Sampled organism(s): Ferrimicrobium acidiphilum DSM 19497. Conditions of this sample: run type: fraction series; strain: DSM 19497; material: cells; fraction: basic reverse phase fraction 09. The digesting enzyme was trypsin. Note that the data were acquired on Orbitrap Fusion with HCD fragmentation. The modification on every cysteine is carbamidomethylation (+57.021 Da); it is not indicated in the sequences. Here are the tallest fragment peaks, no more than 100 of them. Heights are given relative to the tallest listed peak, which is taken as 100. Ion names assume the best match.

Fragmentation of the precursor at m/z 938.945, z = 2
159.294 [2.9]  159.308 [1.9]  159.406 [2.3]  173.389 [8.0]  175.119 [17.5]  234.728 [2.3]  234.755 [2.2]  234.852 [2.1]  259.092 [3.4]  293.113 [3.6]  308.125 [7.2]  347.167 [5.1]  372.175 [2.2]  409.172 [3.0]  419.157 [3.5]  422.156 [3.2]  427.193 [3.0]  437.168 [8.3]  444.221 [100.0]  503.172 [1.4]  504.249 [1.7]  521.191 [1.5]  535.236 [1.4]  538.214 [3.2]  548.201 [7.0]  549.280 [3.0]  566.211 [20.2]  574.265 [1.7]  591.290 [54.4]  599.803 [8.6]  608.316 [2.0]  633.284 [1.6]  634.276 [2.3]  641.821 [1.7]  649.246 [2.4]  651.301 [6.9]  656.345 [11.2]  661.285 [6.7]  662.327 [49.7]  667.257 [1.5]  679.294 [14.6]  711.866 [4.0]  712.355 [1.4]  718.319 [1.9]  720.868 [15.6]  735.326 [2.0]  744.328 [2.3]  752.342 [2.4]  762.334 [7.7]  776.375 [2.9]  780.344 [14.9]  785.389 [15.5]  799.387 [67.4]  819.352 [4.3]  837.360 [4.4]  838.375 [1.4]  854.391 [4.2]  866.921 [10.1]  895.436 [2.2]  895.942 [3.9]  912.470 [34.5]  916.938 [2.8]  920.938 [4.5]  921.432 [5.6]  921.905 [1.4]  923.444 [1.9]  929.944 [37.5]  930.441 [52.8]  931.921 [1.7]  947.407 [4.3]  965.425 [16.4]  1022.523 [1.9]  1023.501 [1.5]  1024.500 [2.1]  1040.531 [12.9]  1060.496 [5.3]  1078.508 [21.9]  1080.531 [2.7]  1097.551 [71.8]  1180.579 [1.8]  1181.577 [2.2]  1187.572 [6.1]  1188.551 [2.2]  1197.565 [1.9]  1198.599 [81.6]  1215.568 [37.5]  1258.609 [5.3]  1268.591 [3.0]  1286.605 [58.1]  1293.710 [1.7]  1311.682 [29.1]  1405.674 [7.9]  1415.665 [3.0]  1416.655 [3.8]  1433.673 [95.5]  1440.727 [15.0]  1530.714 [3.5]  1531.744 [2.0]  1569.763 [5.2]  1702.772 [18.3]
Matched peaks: 175.119 [y1], 259.092 [internal-EE], 293.113 [internal-YE], 308.125 [b3], 347.167 [y3], 372.175 [internal-EEL], 409.172 [a4], 419.157 [b4-18], 422.156 [internal-YEE], 427.193 [y4-17], 437.168 [b4], 444.221 [y4], 538.214 [a5], 548.201 [b5-18], 549.280 [y10^2], 566.211 [b5], 574.265 [y5-17], 591.290 [y5], 599.803 [y11^2], 651.301 [a6], 656.345 [y12^2], 661.285 [b6-18], 662.327 [y6], 679.294 [b6], 711.866 [y13-18^2], 712.355 [y13-17^2], 720.868 [y13^2], 762.334 [b7-18], 780.344 [b7], 785.389 [y14^2], 799.387 [y7], 819.352 [b8-18], 837.360 [b8], 866.921 [y15^2], 895.436 [y16^2], 895.942 [y16^2 M+1], 912.470 [y8], 929.944 [parent-18^2], 930.441 [parent-17^2], 947.407 [b9-18], 965.425 [b9], 1022.523 [y9-18], 1023.501 [y9-17], 1040.531 [y9], 1060.496 [b10-18], 1078.508 [b10], 1080.531 [y10-17], 1097.551 [y10], 1180.579 [y11-18], 1181.577 [y11-17], 1187.572 [a11], 1197.565 [b11-18], 1198.599 [y11], 1215.568 [b11], 1258.609 [a12], 1268.591 [b12-18], 1286.605 [b12], 1311.682 [y12], 1405.674 [a13], 1415.665 [b13-18], 1416.655 [b13-17], 1433.673 [b13], 1440.727 [y13], 1530.714 [b14], 1569.763 [y14], 1702.772 [b16]
Top hit: SGYEELTGQLHAFPGDR - 99%
Molecular formula: C82H121N23O28; Calculated mass: 1875.8751 Da; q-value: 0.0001; Species: Ferrimicrobium acidiphilum; Order not fixed by the main ion series: G15-D16